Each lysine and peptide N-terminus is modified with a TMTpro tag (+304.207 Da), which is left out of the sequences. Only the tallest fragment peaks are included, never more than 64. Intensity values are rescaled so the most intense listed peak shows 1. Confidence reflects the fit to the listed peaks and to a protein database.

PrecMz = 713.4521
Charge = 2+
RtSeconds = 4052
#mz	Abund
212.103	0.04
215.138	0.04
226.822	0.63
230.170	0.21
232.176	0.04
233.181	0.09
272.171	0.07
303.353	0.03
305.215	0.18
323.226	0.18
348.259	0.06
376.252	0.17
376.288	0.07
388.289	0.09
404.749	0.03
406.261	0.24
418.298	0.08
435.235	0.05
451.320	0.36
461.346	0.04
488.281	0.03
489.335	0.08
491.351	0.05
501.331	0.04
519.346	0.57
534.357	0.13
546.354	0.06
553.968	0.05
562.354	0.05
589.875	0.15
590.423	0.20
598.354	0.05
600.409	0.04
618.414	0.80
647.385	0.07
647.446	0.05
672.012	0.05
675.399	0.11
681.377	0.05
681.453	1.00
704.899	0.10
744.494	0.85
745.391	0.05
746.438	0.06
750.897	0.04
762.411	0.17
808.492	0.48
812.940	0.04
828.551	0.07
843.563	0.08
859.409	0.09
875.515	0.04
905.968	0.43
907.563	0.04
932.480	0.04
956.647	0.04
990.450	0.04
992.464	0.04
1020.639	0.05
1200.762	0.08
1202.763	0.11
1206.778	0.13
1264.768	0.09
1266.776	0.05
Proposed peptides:
#1 TLVPLM[+15.9949]K, highly likely, 95%
PTMs: oxidation on M6
Chemical formula: C53[13C]14H118N10[15N]4O16S
Calculated monoisotopic mass: 1424.8922 Da
Protein: Glutamate--tRNA ligase (gltX, Q6MKR6)
Precursor neutral mass: 1424.890 Da
Order not shown by the fragments: P4-L5
Fragment assignments: 681.453 -> precursor-CH4SO++ | 744.494 -> y4-CH4SO | 618.414 -> b3 | 519.346 -> b2 | 808.492 -> y4 | 451.320 -> y1 | 406.261 -> b1 | 590.423 -> a3 | 305.215 -> tag ion | 534.357 -> y2-CH4SO | 843.563 -> y5-CH4SO | 828.551 -> b5 | 491.351 -> a2 | 598.354 -> y2 | 1020.639 -> y6 | 501.331 -> b2-H2O | 600.409 -> b3-H2O | 956.647 -> y6-CH4SO | 907.563 -> y5 | 404.749 -> y4++

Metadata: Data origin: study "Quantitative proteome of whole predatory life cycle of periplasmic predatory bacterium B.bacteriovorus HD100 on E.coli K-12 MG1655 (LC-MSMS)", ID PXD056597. organism=Bdellovibrio bacteriovorus HD100. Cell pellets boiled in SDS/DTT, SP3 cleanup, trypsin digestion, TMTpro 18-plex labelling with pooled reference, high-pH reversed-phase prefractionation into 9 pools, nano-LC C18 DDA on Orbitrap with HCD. Sample details: strain: HD100 and K-12 MG1655; material: cell pellet; genotype: wild type; medium: Ca/HEPES buffer. The protein sample was treated with trypsin for digestion. For these measurements the instrument was Orbitrap Fusion Lumos.